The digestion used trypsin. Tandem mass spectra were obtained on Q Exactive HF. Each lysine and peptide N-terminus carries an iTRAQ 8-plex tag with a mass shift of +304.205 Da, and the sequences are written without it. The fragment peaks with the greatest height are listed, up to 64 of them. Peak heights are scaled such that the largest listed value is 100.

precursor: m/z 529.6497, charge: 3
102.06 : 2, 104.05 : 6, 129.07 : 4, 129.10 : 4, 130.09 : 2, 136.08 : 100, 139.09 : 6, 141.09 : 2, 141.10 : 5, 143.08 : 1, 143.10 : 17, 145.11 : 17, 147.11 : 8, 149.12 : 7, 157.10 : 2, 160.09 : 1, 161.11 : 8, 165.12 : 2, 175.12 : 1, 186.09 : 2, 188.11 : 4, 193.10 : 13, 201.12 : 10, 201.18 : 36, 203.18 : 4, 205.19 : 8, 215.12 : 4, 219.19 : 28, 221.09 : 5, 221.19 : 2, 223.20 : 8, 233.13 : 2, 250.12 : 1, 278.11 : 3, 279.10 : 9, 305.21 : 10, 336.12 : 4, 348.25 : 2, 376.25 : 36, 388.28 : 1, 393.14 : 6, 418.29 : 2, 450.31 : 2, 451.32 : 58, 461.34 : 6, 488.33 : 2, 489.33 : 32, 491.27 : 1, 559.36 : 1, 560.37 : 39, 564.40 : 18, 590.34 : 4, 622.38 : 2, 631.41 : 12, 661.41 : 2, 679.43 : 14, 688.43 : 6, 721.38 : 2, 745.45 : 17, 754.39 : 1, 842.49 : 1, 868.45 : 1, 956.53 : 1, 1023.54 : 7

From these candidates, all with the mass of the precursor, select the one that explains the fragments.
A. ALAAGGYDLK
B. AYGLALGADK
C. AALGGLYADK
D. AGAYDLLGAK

A

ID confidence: very strong, 99%
Peak assignments: 451.32 -> y1; 564.40 -> y2; 679.43 -> y3; 842.49 -> y4; 956.53 -> y6; 376.25 -> b1; 489.33 -> b2; 560.37 -> b3; 631.41 -> b4; 688.43 -> b5; 745.45 -> b6; 1023.54 -> b8; 348.25 -> a1; 461.34 -> a2; 129.07 -> internal-AG; 143.08 -> internal-AA; 186.09 -> internal-AGG; 193.10 -> internal-GY-CO; 221.09 -> internal-GY; 278.11 -> internal-GGY; 279.10 -> internal-YD; 336.12 -> internal-GYD; 393.14 -> internal-GGYD; 136.08 -> imm Y; 305.21 -> intact tag